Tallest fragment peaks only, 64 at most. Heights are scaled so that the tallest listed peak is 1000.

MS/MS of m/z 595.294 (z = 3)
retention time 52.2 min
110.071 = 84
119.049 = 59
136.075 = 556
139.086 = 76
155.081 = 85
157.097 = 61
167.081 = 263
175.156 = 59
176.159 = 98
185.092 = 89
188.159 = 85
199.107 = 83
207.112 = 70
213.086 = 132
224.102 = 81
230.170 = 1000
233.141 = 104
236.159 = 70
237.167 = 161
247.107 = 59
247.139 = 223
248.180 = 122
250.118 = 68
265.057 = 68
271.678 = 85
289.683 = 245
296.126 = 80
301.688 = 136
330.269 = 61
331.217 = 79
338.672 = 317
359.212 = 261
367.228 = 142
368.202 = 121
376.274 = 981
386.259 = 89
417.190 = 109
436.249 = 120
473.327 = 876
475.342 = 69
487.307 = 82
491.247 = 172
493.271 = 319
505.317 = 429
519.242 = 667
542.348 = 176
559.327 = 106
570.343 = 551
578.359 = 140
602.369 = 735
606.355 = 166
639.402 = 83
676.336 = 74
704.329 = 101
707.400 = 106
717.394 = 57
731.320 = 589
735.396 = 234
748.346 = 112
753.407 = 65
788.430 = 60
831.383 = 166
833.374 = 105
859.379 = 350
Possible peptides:
  (+229.16)-HS(+79.97)GLEYADPEK(+229.16)	high, 99%
Mods: a TMT 6/10/11-plex tag on the N-terminus, phosphorylation on S2 and a TMT 6/10/11-plex tag on K11
Formula: C70[13C]8H121N16[15N]2O27P
Calculated monoisotopic mass: 1782.8595 Da
Intensity explained: 45%
Cleavages seen: 9 of 10
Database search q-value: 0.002
Peptide ends: one end was not made by the enzyme
Identified fragments: y1 at 376.27 | y2 at 505.32 | y3 at 602.37 | y3++ at 301.69 | y4 at 717.39 | y5 at 788.43 | b1 at 367.23 | b3++ at 296.13 | b4 at 704.33 | b5 at 833.37 | b5++ at 417.19 | y2-H2O at 487.31 | b2-H3PO4 at 436.25 | b3-H3PO4 at 493.27 | b3-H3PO4++ at 247.14 | b4-H3PO4 at 606.36 | b5-H3PO4 at 735.40 | b5-H3PO4++ at 368.20 | a4 at 676.34 | immonium H at 110.07 | immonium Y at 136.08 | intact tag at 230.17

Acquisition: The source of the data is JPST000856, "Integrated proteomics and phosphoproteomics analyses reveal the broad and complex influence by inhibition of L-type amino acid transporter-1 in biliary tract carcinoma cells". Source species: Homo sapiens. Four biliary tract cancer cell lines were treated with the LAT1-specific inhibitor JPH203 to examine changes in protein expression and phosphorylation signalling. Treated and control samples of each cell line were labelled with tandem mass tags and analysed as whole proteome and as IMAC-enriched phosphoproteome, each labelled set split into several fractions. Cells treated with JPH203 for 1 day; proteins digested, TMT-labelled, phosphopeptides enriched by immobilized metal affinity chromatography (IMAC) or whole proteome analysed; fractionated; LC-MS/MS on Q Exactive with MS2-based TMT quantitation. Recorded for this sample: strain: KKU-213; material: biliary tract cancer cells; extract: IMAC phosphopeptide enrichment. The enzyme used for digestion was trypsin. The instrument in this experiment was Q Exactive.